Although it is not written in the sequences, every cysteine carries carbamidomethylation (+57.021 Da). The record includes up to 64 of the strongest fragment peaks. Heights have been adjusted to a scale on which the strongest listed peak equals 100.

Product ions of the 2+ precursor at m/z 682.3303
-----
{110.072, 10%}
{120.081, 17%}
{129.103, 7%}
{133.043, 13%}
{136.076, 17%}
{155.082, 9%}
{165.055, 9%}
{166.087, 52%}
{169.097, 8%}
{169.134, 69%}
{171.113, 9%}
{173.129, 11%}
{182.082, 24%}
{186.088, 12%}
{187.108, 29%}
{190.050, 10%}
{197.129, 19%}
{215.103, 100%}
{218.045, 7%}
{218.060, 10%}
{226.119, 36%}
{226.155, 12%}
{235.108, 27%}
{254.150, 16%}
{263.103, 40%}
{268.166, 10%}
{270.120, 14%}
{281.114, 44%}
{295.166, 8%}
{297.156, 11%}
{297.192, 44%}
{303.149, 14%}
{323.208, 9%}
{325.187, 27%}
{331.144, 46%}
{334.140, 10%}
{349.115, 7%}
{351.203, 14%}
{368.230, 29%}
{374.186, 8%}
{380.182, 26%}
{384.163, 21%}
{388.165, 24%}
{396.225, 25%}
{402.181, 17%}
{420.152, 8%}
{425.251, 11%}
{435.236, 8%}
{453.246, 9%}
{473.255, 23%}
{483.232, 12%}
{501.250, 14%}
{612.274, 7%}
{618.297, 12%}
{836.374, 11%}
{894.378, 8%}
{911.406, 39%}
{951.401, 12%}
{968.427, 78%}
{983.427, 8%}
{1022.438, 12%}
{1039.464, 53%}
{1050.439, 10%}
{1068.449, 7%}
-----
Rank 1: AGPVAGPMAEVNHN 0.99
Molecular formula: C57H90N18O19S | Calculated mass: 1362.6350 Da | Precursor error: +8.1 ppm | Share of listed intensity explained: 37% | Cleavages seen: 9 of 13 | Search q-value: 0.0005 | Order not shown by the fragments: A1-G2, P7-A9, H13-N14
Peak assignments:
-----
{110.072, 10%} (H immonium)
{120.081, 17%} (unknown)
{129.103, 7%} (unknown)
{133.043, 13%} (unknown)
{136.076, 17%} (unknown)
{155.082, 9%} (unknown)
{165.055, 9%} (unknown)
{166.087, 52%} (unknown)
{169.097, 8%} (unknown)
{169.134, 69%} (unknown)
{171.113, 9%} (unknown)
{173.129, 11%} (unknown)
{182.082, 24%} (unknown)
{186.088, 12%} (unknown)
{187.108, 29%} (unknown)
{190.050, 10%} (unknown)
{197.129, 19%} (unknown)
{215.103, 100%} (unknown)
{218.045, 7%} (unknown)
{218.060, 10%} (unknown)
{226.119, 36%} (b3)
{226.155, 12%} (unknown)
{235.108, 27%} (unknown)
{254.150, 16%} (internal GPV)
{263.103, 40%} (unknown)
{268.166, 10%} (internal PVA)
{270.120, 14%} (y2)
{281.114, 44%} (unknown)
{295.166, 8%} (unknown)
{297.156, 11%} (unknown)
{297.192, 44%} (a4)
{303.149, 14%} (unknown)
{323.208, 9%} (unknown)
{325.187, 27%} (b4)
{331.144, 46%} (unknown)
{334.140, 10%} (unknown)
{349.115, 7%} (unknown)
{351.203, 14%} (unknown)
{368.230, 29%} (a5)
{374.186, 8%} (unknown)
{380.182, 26%} (unknown)
{384.163, 21%} (y3)
{388.165, 24%} (unknown)
{396.225, 25%} (b5)
{402.181, 17%} (unknown)
{420.152, 8%} (unknown)
{425.251, 11%} (a6)
{435.236, 8%} (b6-H2O)
{453.246, 9%} (b6)
{473.255, 23%} (unknown)
{483.232, 12%} (y4)
{501.250, 14%} (unknown)
{612.274, 7%} (y5)
{618.297, 12%} (y12++)
{836.374, 11%} (unknown)
{894.378, 8%} (y8-NH3)
{911.406, 39%} (y8)
{951.401, 12%} (y9-NH3)
{968.427, 78%} (y9)
{983.427, 8%} (unknown)
{1022.438, 12%} (y10-NH3)
{1039.464, 53%} (y10)
{1050.439, 10%} (unknown)
{1068.449, 7%} (unknown)
-----

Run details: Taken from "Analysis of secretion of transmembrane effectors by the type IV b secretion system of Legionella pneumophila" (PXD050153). Organism(s): Legionella pneumophila. Digestion of the proteins employed trypsin. Instrument and fragmentation method: Q Exactive, HCD.